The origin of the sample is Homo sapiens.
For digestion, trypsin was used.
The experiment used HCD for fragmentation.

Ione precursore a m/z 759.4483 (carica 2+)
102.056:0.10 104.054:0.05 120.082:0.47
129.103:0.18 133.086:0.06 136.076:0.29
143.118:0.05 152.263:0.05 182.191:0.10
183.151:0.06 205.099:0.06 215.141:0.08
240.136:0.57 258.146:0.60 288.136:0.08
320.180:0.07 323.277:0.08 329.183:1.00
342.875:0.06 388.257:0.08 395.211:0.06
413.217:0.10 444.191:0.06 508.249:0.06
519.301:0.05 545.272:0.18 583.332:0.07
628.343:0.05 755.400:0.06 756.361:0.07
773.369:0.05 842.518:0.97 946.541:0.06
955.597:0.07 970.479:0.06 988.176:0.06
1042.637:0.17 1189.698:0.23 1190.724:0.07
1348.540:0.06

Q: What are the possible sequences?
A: (+43.01)-TLAFSIPILMQLK - 0.99

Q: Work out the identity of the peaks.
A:
imm. M 104.054
imm. F 120.082
y1-H2O 129.103
b2-H2O 240.136
b2 258.146
b3 329.183
y3 388.257
y4 519.301
b5-H2O 545.272
int PILMQ 583.332
y7 842.518
y8 955.597
y9 1042.637
y10 1189.698